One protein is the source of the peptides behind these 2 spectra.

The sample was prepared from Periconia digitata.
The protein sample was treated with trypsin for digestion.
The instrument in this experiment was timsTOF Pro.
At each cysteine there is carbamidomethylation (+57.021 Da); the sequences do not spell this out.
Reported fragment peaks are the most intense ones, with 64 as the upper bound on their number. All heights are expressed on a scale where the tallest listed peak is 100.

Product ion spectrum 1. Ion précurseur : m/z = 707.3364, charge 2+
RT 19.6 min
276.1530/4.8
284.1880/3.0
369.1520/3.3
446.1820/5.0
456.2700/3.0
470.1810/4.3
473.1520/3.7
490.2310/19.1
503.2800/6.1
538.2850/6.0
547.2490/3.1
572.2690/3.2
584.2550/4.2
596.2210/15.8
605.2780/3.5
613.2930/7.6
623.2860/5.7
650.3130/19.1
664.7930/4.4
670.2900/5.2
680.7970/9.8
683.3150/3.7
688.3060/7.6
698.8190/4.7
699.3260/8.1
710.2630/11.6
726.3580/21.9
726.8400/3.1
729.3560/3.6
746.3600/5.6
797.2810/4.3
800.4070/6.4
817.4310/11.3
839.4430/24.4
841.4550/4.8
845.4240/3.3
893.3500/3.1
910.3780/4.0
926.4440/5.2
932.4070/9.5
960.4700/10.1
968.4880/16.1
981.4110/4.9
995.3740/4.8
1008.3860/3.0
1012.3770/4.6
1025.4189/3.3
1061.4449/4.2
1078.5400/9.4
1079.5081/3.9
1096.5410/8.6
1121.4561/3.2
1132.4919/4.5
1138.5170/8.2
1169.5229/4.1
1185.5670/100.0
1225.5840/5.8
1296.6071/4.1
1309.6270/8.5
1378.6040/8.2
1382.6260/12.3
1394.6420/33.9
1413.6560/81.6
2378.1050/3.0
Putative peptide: TSEQELSTYVEK
ID confidence: 0.99
Competing matches: none in contention
Peaks accounted for: 276.1530 y(2) | 446.1820 b(4) | 538.2850 y(4) | 613.2930 y(10)++ | 670.2900 b(6)-H2O | 688.3060 b(6) | 698.8190 prec-NH3++ | 726.3580 y(6) | 839.4430 y(7) | 968.4880 y(8) | 1078.5400 y(9)-H2O | 1079.5081 y(9)-NH3 | 1096.5410 y(9) | 1138.5170 b(10) | 1225.5840 y(10) | 1413.6560 prec

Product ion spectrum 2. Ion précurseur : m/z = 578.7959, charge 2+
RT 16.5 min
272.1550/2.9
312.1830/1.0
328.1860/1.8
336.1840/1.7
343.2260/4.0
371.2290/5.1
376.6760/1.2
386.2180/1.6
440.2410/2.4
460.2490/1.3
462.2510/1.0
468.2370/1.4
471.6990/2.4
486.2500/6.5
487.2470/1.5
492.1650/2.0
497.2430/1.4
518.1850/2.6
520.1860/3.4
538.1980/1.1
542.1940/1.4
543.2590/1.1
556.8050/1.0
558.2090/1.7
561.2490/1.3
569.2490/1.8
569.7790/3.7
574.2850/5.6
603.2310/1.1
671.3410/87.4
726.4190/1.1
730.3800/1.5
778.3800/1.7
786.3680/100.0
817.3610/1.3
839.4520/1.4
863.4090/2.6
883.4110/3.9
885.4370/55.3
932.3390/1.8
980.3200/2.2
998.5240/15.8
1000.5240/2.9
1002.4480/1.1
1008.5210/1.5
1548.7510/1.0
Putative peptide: SALVDPNGEVR
ID confidence: 0.99
Competing matches: none in contention
Peaks accounted for: 272.1550 b(3) | 328.1860 internal LVD | 371.2290 b(4) | 460.2490 y(4) | 468.2370 b(5)-H2O | 486.2500 b(5) | 574.2850 y(5) | 671.3410 y(6) | 786.3680 y(7) | 883.4110 b(9) | 885.4370 y(8) | 998.5240 y(9)

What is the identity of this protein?
eIF-2-alpha kinase activator GCN1 (PDIGIT_LOCUS8385, A0A9W4UG04).